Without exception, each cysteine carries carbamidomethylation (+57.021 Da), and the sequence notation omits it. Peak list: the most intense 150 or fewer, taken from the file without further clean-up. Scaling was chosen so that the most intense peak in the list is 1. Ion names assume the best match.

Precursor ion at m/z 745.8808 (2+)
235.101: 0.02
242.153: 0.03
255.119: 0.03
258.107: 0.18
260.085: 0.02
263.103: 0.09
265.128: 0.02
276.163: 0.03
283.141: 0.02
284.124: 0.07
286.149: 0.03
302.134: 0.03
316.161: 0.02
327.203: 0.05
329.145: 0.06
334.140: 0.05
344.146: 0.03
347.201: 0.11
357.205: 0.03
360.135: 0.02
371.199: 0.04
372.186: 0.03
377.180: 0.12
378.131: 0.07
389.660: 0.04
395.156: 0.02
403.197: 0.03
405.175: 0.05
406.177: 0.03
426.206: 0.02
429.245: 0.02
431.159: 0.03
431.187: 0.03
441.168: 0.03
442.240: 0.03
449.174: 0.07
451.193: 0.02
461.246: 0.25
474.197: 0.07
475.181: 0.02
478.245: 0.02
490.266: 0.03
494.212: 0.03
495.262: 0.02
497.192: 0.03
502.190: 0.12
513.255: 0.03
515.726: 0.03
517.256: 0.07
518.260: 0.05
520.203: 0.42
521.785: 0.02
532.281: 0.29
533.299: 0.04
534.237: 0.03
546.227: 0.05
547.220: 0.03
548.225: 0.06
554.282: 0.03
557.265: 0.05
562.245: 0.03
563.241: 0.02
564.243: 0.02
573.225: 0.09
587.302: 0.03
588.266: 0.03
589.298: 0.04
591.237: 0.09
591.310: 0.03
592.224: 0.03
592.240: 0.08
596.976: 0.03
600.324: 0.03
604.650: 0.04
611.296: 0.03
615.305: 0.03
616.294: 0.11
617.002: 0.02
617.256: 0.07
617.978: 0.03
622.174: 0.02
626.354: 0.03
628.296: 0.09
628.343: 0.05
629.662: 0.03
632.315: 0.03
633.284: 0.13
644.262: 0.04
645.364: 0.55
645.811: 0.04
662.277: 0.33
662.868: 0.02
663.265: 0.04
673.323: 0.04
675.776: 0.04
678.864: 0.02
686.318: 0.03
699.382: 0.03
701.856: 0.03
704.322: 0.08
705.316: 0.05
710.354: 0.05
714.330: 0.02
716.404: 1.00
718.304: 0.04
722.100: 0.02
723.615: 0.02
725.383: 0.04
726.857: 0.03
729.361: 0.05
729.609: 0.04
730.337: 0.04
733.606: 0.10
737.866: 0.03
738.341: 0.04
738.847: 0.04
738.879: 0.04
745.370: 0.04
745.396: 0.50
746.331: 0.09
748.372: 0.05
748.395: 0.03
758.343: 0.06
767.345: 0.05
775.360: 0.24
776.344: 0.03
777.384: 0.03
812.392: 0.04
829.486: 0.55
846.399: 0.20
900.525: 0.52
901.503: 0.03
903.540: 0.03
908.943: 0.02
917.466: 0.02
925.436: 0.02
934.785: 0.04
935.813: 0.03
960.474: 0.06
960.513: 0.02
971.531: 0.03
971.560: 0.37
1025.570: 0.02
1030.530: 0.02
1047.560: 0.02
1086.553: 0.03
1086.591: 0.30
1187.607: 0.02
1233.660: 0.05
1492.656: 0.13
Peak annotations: 716.404 y7; 829.486 y8; 645.364 y6; 900.525 y9; 520.203 b5; 971.560 y10; 662.277 b7; 1086.591 y11; 532.281 y5; 461.246 y4; 775.360 b8; 846.399 b9; 258.107 b3; 377.180 a4; 502.190 b5-H2O; 347.201 y3; 573.225 b6-H2O; 591.237 b6; 263.103 int(DF); 378.131 int(DFD); 405.175 b4; 710.354 y14++; 327.203 int(AALA); 1233.660 y12; 628.343 y6-NH3; 334.140 int(ADF); 644.262 b7-H2O; 699.382 y7-NH3; 276.163 y2; 701.856 y14-NH3++; 406.177 b4 isotope; 563.241 a6; 1030.530 b11
Ranked matches:
1. AADFDAALALANATR	secure, 99%
Theoretical neutral mass: 1489.7525 Da
Precursor mass error: -3.7 ppm
Source protein: N-succinylglutamate 5-semialdehyde dehydrogenase 1 (astD1, Q9AAL5)
Location: 374-388
Protein's organism: Caulobacter vibrioides
Order taken from the database: A2-D3, T14-R15

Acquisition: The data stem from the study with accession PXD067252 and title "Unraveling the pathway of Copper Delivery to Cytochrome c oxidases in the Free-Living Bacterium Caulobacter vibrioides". The analysed material came from Caulobacter vibrioides NA1000. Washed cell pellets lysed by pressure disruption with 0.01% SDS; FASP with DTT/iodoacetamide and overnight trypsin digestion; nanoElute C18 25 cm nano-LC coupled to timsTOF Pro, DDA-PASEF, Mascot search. Experimental condition: strain: NA1000; material: whole cells. Digestion of the proteins employed trypsin. Spectrometer: timsTOF Pro.